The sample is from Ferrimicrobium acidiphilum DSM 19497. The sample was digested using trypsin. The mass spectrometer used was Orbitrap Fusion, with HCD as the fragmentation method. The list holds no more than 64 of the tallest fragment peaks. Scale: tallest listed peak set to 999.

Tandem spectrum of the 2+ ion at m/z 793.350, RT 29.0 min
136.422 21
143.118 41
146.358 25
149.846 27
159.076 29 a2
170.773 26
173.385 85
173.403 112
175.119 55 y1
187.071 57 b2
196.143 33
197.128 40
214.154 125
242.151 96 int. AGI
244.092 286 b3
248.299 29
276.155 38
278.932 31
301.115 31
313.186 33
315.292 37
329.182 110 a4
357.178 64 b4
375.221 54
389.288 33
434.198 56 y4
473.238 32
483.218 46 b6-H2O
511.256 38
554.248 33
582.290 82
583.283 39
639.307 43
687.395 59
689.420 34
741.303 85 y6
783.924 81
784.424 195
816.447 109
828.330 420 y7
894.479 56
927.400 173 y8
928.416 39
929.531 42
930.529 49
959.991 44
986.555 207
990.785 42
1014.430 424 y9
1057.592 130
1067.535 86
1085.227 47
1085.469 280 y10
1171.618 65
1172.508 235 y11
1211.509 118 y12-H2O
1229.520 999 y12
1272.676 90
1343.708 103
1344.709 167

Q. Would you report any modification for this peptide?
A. Yes. On the peptide: deamidation on N1 and carbamidomethylation on C11.

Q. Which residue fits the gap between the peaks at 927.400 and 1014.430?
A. The distance between the peaks is 87.030, which fits the residue mass of serine (S), 87.032.

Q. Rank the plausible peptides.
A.
  N(deam)AGIGSASVSC(cam)FSGDR (0.98)

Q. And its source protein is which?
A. Outer membrane protein assembly factor BamB (FEAC_29150, A0A0D8FPZ5), residues 106 to 121.

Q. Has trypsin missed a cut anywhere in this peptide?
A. Missed cleavages: none.